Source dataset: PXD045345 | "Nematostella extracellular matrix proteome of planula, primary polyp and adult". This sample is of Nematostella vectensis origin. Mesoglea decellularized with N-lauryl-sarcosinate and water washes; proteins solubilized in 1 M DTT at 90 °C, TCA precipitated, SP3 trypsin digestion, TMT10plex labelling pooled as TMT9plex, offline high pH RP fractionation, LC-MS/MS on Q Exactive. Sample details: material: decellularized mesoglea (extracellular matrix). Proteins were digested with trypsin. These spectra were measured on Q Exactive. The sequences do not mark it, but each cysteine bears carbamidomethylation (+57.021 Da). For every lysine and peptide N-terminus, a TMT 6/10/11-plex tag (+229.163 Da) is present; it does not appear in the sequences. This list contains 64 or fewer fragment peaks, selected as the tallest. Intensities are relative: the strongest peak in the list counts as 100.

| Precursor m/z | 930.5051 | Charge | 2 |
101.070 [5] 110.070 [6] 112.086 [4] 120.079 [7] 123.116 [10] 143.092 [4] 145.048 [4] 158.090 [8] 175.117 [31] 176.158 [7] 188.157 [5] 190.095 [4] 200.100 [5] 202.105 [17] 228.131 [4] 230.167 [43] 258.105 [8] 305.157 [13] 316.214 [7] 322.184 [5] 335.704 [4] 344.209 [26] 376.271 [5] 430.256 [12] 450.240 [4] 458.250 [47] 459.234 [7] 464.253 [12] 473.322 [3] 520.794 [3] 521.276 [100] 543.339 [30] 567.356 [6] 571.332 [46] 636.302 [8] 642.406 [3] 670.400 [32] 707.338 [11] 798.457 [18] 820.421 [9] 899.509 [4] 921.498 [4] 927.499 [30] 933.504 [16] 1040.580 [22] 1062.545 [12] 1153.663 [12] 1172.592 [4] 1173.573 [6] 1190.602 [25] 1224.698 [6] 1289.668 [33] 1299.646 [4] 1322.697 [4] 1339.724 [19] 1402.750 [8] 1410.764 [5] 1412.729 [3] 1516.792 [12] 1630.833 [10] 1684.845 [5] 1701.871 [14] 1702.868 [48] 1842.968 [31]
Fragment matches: 175.117 is y1 +R | 322.184 is y2 +F | 450.240 is y3 +Q | 521.276 is y4 +A | 636.302 is y5 +D | 707.338 is y6 +A | 820.421 is y7 +L | 933.504 is y8 +L | 1062.545 is y9 +E | 1190.602 is y10 +Q | 1289.668 is y11 +V | 1402.750 is y12 +I | 1516.792 is y13 +N | 344.209 is b1 +N | 458.250 is b2 +N | 571.332 is b3 +I | 670.400 is b4 +V | 798.457 is b5 +Q | 927.499 is b6 +E | 1040.580 is b7 +L | 1153.663 is b8 +L | 1224.698 is b9 +A | 1339.724 is b10 +D | 1410.764 is b11 +A | 158.090 is y1-NH3 | 305.157 is y2-NH3 | 1172.592 is y10-H2O | 1173.573 is y10-NH3 | 1322.697 is b10-NH3 | 316.214 is a1 | 430.256 is a2 | 543.339 is a3 | 642.406 is a4 | 899.509 is a6 | 921.498 is p-H2O²⁺ | 200.100 is internal-AQ | 228.131 is internal-NI | 258.105 is internal-QE | 101.070 is immonium Q | 112.086 is immonium R-NH3 | 120.079 is immonium F | 230.167 is whole tag
Match: NNIVQELLADAQFR [0.99]
Monoisotopic mass: 1859.0104 Da | Protein: Fcf2 pre-rRNA processing C-terminal domain-containing protein (NEMVEDRAFT_v1g125169, A7SNR9) | Residues: 75-88 | Species: Nematostella vectensis | Measured neutral mass: 1858.996 Da | Stretches of unproven order: none